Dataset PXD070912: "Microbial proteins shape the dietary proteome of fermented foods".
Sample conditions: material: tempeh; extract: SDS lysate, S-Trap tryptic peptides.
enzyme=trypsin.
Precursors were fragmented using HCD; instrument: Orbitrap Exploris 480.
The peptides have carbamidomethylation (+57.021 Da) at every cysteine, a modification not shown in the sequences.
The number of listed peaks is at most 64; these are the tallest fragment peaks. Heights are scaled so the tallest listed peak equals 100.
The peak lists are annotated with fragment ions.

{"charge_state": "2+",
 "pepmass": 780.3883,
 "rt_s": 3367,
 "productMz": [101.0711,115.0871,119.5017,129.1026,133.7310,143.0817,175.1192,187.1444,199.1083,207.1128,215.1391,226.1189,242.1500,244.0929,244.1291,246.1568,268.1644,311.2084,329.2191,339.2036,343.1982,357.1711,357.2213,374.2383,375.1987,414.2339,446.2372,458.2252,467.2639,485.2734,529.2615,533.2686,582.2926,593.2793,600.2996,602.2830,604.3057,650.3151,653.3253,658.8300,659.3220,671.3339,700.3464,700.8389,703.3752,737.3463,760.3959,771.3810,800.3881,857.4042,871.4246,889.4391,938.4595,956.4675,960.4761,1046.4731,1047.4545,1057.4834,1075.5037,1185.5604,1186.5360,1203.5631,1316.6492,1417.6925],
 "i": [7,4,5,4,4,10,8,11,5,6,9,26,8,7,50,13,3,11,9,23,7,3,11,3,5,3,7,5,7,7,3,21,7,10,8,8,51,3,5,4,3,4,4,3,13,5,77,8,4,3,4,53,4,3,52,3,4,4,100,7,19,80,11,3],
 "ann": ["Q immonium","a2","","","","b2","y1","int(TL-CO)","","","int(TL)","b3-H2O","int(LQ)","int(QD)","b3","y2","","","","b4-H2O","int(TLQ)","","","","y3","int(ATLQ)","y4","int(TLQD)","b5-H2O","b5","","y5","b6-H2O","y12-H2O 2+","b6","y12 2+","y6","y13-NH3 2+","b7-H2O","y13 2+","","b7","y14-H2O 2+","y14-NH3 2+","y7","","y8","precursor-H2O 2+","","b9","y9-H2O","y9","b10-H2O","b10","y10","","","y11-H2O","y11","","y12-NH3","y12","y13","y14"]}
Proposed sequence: AATLQDAEGVASAEAR
Probability: 0.99
Next best: nothing close
Modifications: none
Theoretical neutral mass: 1558.7587 Da
Backbone bonds with an ion: 14 of 15